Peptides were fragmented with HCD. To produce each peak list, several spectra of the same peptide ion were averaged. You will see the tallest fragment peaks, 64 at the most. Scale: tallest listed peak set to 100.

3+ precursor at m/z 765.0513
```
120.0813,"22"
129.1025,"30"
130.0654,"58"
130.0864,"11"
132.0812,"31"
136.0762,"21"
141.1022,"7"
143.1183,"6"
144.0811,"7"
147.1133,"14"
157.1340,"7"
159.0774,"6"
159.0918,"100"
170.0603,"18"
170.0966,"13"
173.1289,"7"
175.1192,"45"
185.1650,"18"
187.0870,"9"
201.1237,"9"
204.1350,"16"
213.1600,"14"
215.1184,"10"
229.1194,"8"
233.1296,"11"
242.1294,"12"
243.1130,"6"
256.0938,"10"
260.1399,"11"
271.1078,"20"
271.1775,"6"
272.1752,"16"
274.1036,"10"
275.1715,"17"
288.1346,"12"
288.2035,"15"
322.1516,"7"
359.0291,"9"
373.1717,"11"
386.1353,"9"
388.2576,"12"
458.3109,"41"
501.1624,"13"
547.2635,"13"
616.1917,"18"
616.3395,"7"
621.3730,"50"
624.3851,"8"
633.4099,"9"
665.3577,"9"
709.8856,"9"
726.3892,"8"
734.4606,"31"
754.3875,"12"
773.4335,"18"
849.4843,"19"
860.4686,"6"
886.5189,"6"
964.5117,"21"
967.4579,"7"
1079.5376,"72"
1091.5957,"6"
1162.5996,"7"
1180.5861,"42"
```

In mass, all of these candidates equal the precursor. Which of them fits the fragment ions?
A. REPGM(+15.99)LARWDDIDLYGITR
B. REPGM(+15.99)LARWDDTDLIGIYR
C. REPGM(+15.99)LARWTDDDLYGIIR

Option C: REPGM(+15.99)LARWTDDDLYGIIR.

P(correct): 0.85
Close rivals: REPGMLARW(+15.99)TDDDLYGIIR (prob. 0.10)
Fragment annotation for the first candidate: 159.09 = imm(W); 1079.54 = y9; 621.37 = y5; 175.12 = y1; 1180.59 = y10; 458.31 = y4; 734.46 = y6; 964.51 = y8; 136.08 = imm(Y); 849.48 = y7; 288.20 = y2; 288.13 = int(WT); 260.14 = int(WT-CO); 201.12 = int(DL-CO); 229.12 = int(DL); 271.18 = y2-NH3